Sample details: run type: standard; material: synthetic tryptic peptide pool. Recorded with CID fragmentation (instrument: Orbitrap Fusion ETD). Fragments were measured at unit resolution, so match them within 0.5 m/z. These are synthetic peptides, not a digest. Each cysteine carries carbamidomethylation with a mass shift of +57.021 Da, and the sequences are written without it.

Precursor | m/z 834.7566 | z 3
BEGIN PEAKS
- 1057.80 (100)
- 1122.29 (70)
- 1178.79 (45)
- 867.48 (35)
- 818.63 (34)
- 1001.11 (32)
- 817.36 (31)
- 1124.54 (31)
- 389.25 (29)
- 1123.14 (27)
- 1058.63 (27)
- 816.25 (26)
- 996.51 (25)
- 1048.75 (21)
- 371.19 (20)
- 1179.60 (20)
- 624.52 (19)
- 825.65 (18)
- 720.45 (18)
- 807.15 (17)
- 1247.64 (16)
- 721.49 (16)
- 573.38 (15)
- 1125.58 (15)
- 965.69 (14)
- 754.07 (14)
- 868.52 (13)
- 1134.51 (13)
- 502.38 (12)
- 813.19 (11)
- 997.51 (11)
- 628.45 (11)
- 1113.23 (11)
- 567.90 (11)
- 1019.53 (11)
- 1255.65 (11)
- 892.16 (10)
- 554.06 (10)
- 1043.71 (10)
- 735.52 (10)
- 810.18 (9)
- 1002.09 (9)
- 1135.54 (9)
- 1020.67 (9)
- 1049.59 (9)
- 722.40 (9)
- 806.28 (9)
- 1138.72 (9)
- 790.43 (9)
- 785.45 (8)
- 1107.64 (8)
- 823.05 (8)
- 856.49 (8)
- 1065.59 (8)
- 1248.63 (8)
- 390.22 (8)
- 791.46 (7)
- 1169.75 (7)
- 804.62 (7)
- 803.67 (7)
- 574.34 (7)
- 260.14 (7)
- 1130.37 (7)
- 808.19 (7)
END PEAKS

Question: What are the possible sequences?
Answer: ILEEKTAAYDIMQEFM[Oxidation]ALELK (near certain)

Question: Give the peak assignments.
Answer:
1057.80 → b18++
1122.29 → b19++
1178.79 → b20++
867.48 → y7
818.63 → b14++
1001.11 → b17++
1124.54 → y9
389.25 → y3
996.51 → y8
1048.75 → b18-H2O++
624.52 → b11++
720.45 → y6
1247.64 → b11
573.38 → y5
1125.58 → y9 M+1
965.69 → b16++
754.07 → b13++
868.52 → y7 M+1
1134.51 → b10
502.38 → y4
997.51 → y8 M+1
628.45 → y10++
1113.23 → b19-H2O++
567.90 → b10++
1019.53 → b9
1255.65 → y10
892.16 → b15++
1135.54 → b10 M+1
1138.72 → y19++
785.45 → b7
1107.64 → y9-NH3
856.49 → b8
1248.63 → b11 M+1
390.22 → y3 M+1
1169.75 → b20-H2O++
574.34 → y5 M+1
260.14 → y2

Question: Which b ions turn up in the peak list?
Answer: b7, b8, b9, b10, b11, b13, b14, b15, b16, b17, b18, b19 and b20.

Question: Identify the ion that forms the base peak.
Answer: The peak at m/z 1057.80 belongs to b18++, i.e. the first 18 residues (ILEEKTAAYDIMQEFMAL), charge 2+.

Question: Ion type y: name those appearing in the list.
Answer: y2, y3, y4, y5, y6, y7, y8, y9, y10 and y19.